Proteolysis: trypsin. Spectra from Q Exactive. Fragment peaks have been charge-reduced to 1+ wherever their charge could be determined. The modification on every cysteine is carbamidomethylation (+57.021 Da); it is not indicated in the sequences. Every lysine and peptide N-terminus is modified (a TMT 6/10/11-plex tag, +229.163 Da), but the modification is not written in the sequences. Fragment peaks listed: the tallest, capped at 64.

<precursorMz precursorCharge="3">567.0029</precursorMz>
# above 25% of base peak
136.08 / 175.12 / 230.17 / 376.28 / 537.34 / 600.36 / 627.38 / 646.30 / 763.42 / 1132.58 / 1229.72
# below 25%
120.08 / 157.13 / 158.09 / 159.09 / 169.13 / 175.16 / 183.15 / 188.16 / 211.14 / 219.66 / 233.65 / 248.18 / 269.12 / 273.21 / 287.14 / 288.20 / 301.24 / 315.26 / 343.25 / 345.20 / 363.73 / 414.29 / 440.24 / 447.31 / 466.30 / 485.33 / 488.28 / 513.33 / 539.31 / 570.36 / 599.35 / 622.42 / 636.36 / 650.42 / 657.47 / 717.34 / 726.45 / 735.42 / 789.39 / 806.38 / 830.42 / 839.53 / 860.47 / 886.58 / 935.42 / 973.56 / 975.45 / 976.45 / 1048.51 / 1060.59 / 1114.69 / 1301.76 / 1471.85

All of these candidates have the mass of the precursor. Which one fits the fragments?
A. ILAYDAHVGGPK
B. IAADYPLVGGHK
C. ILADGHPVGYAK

Choice B (IAADYPLVGGHK). The matched b and y ions number 2 for A, 14 for B and 3 for C.

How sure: 0.99
Annotated peaks: 136.08 Y immonium; 230.17 cleaved tag; 315.26 a1; 343.25 b1; 363.73 y5²⁺; 376.28 y1; 414.29 b2; 485.33 b3; 513.33 y2; 570.36 y3; 600.36 b4; 627.38 y4; 726.45 y5; 735.42 a5; 763.42 b5; 839.53 y6; 860.47 b6; 973.56 b7